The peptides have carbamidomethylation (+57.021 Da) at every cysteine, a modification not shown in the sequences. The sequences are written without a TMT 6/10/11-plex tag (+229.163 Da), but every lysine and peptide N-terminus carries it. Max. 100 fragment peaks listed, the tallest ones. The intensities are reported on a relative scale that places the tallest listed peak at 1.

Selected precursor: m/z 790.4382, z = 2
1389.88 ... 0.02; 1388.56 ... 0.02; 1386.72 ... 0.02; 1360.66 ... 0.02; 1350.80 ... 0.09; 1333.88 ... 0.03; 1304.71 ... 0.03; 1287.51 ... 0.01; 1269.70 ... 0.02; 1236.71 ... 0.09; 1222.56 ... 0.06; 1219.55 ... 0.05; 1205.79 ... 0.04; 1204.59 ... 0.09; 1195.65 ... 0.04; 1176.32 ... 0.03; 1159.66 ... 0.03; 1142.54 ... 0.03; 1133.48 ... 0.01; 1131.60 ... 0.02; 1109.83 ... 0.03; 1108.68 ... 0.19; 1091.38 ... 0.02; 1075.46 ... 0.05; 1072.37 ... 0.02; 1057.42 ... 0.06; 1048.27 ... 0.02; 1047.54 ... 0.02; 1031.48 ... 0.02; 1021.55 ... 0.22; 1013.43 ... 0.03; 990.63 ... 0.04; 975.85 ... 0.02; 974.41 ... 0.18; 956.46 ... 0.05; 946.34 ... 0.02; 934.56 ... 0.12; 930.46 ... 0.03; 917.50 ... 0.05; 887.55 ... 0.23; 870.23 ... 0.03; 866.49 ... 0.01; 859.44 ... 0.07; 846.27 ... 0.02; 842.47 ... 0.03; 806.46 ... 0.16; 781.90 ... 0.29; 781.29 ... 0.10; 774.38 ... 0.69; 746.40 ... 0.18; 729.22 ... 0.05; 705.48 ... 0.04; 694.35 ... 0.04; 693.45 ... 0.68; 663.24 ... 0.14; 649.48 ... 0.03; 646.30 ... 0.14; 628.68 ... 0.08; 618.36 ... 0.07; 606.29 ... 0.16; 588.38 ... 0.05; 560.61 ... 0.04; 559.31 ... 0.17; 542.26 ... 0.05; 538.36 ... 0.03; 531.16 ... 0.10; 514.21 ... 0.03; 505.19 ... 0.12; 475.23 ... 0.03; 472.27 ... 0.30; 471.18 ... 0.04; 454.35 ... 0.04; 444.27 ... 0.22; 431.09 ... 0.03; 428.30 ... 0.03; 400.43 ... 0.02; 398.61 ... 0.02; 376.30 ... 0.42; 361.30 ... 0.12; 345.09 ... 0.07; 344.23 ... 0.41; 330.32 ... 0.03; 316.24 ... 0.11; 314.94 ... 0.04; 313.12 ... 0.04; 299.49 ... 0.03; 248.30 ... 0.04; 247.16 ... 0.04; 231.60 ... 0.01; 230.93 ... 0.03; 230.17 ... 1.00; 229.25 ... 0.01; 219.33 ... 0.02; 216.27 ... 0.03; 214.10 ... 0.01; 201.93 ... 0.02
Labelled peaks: y1 = 376.30 | y2 = 505.19 | y3 = 606.29 | y4 = 693.45 | y5 = 806.46 | y6 = 934.56 | y7 = 1021.55 | y8 = 1108.68 | y9 = 1236.71 | b1 = 344.23 | b2 = 472.27 | b3 = 559.31 | b4 = 646.30 | b5 = 774.38 | b6 = 887.55 | b7 = 974.41 | b8 = 1075.46 | b9 = 1204.59 | y3-H2O = 588.38 | y6-NH3 = 917.50 | y9-NH3 = 1219.55 | b2-H2O = 454.35 | b3-NH3 = 542.26 | b7-H2O = 956.46 | a1 = 316.24 | a2 = 444.27 | a4 = 618.36 | a5 = 746.40 | a6 = 859.44 | parent-H2O^2+ = 781.29 | y4 M+1 = 694.35 | y8 M+1 = 1109.83
Leading candidate: NQSSQISTEK (very strong)
Modified residues: only the fixed ones
Formula: C60[13C]8H116N16[15N]2O24
Theoretical neutral mass: 1578.8619 Da
Explained intensity: 61%
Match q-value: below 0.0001
Taxon: Mus musculus
Order taken from the database: none

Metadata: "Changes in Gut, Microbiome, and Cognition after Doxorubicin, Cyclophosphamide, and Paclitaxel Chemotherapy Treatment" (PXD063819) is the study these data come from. Sample species: Mus musculus. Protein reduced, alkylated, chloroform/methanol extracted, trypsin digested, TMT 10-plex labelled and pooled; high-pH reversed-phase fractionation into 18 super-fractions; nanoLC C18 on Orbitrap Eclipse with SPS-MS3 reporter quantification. Digestion enzyme: trypsin. Note that the instrument was Orbitrap Eclipse. Expect fragment mass errors of up to 0.5 m/z.